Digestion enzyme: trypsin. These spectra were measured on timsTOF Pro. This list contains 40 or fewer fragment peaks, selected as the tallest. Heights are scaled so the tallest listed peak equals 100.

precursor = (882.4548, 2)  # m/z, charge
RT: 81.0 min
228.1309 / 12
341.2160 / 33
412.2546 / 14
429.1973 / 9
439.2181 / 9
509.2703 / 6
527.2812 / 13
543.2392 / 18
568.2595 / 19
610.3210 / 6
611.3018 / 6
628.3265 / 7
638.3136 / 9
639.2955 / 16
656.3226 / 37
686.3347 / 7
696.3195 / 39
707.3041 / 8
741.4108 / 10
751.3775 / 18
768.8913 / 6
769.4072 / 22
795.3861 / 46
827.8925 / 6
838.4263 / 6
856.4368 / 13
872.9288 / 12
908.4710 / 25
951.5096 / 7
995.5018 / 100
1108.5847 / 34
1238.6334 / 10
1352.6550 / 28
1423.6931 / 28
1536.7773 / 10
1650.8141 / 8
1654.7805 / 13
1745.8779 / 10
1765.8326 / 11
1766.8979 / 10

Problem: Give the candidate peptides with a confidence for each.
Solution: INLADEISIVQEEYK
Est. probability: 0.99

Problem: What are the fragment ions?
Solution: 228.1309 (b2), 341.2160 (b3), 412.2546 (b4), 429.1973 (int. LADE), 439.2181 (y3), 509.2703 (b5-H2O), 527.2812 (b5), 568.2595 (y4), 628.3265 (a6), 638.3136 (b6-H2O), 639.2955 (b6-NH3), 656.3226 (b6), 696.3195 (y5), 741.4108 (a7), 768.8913 (y13++), 769.4072 (b7), 795.3861 (y6), 838.4263 (b8-H2O), 856.4368 (b8), 908.4710 (y7), 951.5096 (b9-H2O), 995.5018 (y8), 1108.5847 (y9), 1352.6550 (y11), 1423.6931 (y12), 1536.7773 (y13), 1650.8141 (y14)

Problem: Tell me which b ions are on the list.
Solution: b2, b3, b4, b5, b6, b7 and b8.